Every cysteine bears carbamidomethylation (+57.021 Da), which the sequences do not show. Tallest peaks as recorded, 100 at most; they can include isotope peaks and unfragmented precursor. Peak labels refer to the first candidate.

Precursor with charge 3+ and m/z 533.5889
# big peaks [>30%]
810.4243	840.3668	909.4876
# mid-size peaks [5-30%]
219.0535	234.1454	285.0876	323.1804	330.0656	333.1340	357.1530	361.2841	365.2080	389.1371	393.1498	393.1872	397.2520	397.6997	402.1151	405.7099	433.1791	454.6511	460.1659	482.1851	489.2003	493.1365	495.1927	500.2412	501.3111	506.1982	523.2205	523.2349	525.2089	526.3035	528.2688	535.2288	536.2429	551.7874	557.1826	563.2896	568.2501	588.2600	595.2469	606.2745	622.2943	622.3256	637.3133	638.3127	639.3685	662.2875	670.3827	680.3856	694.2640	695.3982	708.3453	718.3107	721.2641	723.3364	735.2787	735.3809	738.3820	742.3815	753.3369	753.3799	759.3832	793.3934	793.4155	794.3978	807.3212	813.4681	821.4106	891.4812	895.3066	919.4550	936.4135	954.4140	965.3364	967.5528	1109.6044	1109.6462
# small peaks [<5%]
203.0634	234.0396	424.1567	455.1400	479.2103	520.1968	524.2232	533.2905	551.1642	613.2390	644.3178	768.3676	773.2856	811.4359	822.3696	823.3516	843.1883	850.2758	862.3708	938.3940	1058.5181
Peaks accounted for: 501.3111 -> y(4); 695.3982 -> y(6); 810.4243 -> y(7); 405.7099 -> y(7)++; 909.4876 -> y(8); 1109.6044 -> y(10); 742.3815 -> y(13)++; 793.3934 -> y(7)-NH3; 891.4812 -> y(8)-H2O; 203.0634 -> a(2); 424.1567 -> int. DGHN; 794.3978 -> y(7)-NH3 isotope
Putative peptide: DDCVSLVDGHNVLR - fairly high, 90%
PTMs: only the fixed ones
Formula: C65H107N21O24S
Calculated monoisotopic mass: 1597.7519 Da
Mass error: -4.4 ppm
Cleavages seen: 6 of 13
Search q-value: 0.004
Order taken from the database: D2-V4, S5-L6, G9-H10, N11-R14

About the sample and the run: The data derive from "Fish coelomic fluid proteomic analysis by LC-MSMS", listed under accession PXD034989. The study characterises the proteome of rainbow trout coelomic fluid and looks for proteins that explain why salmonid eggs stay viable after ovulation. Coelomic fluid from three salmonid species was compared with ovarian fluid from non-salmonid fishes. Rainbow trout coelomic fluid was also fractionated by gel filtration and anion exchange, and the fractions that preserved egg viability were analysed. Protease used: trypsin. Note that the instrument was timsTOF Pro.